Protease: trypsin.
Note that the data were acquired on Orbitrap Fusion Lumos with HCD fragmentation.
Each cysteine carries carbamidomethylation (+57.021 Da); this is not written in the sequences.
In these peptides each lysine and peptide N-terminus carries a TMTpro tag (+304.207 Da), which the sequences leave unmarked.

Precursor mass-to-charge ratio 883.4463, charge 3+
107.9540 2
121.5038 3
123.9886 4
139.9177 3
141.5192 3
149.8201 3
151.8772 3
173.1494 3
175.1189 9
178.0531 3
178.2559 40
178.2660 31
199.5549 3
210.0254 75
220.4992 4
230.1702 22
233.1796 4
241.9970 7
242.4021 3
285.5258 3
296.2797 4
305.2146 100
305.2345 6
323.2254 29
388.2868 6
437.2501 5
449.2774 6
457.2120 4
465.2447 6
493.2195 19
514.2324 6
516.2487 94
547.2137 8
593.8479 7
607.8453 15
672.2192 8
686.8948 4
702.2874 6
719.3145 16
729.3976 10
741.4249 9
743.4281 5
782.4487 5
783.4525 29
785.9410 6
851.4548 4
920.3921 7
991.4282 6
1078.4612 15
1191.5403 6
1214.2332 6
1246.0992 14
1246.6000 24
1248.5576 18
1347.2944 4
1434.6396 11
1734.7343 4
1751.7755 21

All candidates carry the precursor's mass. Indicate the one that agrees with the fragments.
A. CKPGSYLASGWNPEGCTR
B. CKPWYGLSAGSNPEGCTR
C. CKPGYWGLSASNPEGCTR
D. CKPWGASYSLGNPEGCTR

Candidate C.

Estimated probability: 0.99
Fragment ions:
y1+	175.12
tag ion	305.21
a1+	437.25
b2++	449.28
b1+	465.24
y4+	493.22
b5++	607.85
y6-NH3+	702.29
y6+	719.31
b7++	729.40
b8++	785.94
y8+	920.39
y9+	991.43
y10+	1078.46
y11+	1191.54
y12+	1248.56
y13+	1434.64
y16+	1751.78